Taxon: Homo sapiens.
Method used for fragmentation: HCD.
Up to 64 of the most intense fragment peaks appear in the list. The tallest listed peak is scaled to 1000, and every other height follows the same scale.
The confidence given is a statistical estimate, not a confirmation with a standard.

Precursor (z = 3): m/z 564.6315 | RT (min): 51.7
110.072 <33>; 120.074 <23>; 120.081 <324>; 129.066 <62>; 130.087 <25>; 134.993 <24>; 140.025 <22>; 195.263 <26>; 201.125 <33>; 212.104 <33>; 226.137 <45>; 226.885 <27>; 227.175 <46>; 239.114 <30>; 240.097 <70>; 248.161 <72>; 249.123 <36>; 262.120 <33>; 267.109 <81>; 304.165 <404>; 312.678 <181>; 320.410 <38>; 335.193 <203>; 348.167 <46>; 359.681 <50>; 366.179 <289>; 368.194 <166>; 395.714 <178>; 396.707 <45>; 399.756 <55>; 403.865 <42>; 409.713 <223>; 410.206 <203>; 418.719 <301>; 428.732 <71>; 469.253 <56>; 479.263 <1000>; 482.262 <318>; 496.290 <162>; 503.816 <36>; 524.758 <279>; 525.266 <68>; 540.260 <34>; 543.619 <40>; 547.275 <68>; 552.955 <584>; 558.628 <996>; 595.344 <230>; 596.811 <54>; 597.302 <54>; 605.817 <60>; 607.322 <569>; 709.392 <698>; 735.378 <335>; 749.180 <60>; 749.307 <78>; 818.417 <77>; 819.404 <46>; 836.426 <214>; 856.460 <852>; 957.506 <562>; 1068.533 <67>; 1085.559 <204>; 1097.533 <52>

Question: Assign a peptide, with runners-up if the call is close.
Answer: HEVIQQTFNLFSTK
Match probability: 99%

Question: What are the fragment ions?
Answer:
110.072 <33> immonium H; 120.074 <23> ?; 120.081 <324> immonium F; 129.066 <62> ?; 130.087 <25> y1-NH3; 134.993 <24> ?; 140.025 <22> ?; 195.263 <26> ?; 201.125 <33> ?; 212.104 <33> ?; 226.137 <45> ?; 226.885 <27> ?; 227.175 <46> ?; 239.114 <30> a2; 240.097 <70> ?; 248.161 <72> y2; 249.123 <36> int TF; 262.120 <33> int FN; 267.109 <81> b2; 304.165 <404> b5++; 312.678 <181> ?; 320.410 <38> ?; 335.193 <203> y3; 348.167 <46> b3-H2O; 359.681 <50> b6-NH3++; 366.179 <289> b3; 368.194 <166> b6++; 395.714 <178> ?; 396.707 <45> ?; 399.756 <55> ?; 403.865 <42> ?; 409.713 <223> b7-H2O++; 410.206 <203> b7-NH3++; 418.719 <301> b7++; 428.732 <71> y7++; 469.253 <56> ?; 479.263 <1000> b4; 482.262 <318> y4; 496.290 <162> ?; 503.816 <36> ?; 524.758 <279> ?; 525.266 <68> ?; 540.260 <34> ?; 543.619 <40> ?; 547.275 <68> ?; 552.955 <584> ?; 558.628 <996> precursor-H2O+++; 595.344 <230> y5; 596.811 <54> b10-H2O++; 597.302 <54> b10-NH3++; 605.817 <60> b10++; 607.322 <569> b5; 709.392 <698> y6; 735.378 <335> b6; 749.180 <60> ?; 749.307 <78> ?; 818.417 <77> b7-H2O; 819.404 <46> b7-NH3; 836.426 <214> b7; 856.460 <852> y7; 957.506 <562> y8; 1068.533 <67> y9-NH3; 1085.559 <204> y9; 1097.533 <52> b9

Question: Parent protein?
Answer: Interferon alpha-6 (IFNA6, P05013), residues 81 to 94.

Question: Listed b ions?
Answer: b2, b3, b4, b5, b6, b7, b9 and b10.

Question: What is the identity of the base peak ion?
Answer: The identity of the m/z 479.263 peak is b4: the first 4 residues (HEVI), charge 1+.

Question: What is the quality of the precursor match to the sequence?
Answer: Calculated m/z 564.6299 implies an error of +2.8 ppm.